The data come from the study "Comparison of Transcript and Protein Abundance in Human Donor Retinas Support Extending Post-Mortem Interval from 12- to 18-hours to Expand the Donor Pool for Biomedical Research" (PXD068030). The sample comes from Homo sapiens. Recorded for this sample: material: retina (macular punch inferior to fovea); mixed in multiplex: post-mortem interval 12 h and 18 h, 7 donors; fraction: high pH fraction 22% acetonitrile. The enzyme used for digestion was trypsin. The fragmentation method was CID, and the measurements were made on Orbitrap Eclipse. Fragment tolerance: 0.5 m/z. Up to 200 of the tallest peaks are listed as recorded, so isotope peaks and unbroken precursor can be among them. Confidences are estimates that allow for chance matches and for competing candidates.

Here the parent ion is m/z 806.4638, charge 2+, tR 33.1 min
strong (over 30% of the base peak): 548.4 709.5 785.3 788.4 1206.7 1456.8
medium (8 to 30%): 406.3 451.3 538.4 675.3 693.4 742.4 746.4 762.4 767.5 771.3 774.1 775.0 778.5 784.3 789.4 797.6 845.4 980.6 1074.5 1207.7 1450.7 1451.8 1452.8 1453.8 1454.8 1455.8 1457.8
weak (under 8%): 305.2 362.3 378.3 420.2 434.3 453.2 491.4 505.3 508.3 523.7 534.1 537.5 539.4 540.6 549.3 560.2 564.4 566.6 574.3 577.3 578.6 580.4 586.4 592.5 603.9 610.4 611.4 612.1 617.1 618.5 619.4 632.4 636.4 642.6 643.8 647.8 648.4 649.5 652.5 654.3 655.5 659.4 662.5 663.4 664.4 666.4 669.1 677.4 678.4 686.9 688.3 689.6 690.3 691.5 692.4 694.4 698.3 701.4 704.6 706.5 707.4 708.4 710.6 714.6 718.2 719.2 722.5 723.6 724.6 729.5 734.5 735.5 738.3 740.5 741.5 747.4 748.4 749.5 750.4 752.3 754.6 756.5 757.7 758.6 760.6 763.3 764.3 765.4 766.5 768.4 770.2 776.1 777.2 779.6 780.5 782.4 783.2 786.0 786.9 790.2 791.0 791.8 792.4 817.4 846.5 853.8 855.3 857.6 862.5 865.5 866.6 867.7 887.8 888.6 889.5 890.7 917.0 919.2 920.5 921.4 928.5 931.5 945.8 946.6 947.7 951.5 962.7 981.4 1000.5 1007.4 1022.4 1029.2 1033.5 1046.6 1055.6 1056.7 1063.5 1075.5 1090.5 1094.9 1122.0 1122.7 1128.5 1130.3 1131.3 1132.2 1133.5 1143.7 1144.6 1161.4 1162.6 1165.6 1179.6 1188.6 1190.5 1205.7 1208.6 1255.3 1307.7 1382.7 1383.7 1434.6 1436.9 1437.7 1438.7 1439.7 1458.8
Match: [TMTpro]-TPENVTQSK[TMTpro]
Estimated probability: 99%
Theoretical neutral mass: 1610.9125 Da
Precursor error: +0.4 ppm
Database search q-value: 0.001
Protein: Lysosomal-trafficking regulator (LYST, Q99698)
Observed mass: 1610.913 Da
Order taken from the database: P2-E3
Ions assigned: a1 (378.3), b1 (406.3), y1 (451.3), y2 (538.4), y2 isotope (539.4), b3 (632.4), y3-H2O (648.4), y3 (666.4), b4 (746.4), b4 isotope (747.4), y4-H2O (749.5), y4-H2O isotope (750.4), y4 (767.5), y4 isotope (768.4), precursor-H2O^2 (797.6), b5 (845.4), b5 isotope (846.5), y5 (866.6), b6-H2O (928.5), b6 (946.6), b6 isotope (947.7), y6 (980.6), b7 (1074.5), b7 isotope (1075.5), b8-NH3 (1144.6), y8 (1206.7), y8 isotope (1207.7)